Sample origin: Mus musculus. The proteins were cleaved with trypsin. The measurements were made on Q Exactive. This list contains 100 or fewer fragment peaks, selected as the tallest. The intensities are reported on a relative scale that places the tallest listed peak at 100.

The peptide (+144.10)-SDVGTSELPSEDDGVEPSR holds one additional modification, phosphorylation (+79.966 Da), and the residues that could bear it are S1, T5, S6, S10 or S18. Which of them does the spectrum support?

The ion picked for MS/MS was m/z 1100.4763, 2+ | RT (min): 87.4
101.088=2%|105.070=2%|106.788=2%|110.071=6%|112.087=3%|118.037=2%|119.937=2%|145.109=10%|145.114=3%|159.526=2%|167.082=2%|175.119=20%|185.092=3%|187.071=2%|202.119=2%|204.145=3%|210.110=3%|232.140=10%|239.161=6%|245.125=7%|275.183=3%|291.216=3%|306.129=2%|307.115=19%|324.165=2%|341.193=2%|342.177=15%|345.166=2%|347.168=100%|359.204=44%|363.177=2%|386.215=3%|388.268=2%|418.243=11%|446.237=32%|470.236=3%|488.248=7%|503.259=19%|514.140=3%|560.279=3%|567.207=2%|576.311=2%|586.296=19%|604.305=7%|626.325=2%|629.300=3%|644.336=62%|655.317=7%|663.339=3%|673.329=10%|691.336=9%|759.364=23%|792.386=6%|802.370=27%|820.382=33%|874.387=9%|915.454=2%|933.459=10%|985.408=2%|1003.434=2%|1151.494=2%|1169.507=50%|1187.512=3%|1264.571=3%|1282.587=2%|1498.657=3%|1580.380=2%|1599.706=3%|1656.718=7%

So it is S10: (+144.10)-SDVGTSELPS(+79.97)EDDGVEPSR. The ions b6 at 691.336, b7 at 820.382 and b8 at 933.459 fit S10 and not S6. What is seen for b6 at 691.336, b7 at 820.382 and b8 at 933.459 fits S10 and does not fit T5. S10 accounts for y3 at 359.204, y6 at 644.336 and y7 at 759.364, which S18 cannot do.

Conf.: 99%
Assigned peaks:
175.119: y1
359.204: y3
488.248: y4
644.336: y6
759.364: y7
874.387: y8
1003.434: y9
232.140: b1
347.168: b2
446.237: b3
503.259: b4
604.305: b5
691.336: b6
820.382: b7
933.459: b8
245.125: y2-NH3
341.193: y3-H2O
342.177: y3-NH3
470.236: y4-H2O
626.325: y6-H2O
1169.507: y11-H3PO4
1282.587: y12-H3PO4
1498.657: y14-H3PO4
1599.706: y15-H3PO4
586.296: b5-H2O
673.329: b6-H2O
802.370: b7-H2O
915.454: b8-H2O
204.145: a1
418.243: a3
576.311: a5
663.339: a6
792.386: a7
167.082: int. PS-H2O
185.092: int. PS
112.087: immonium R-NH3
145.109: tag ion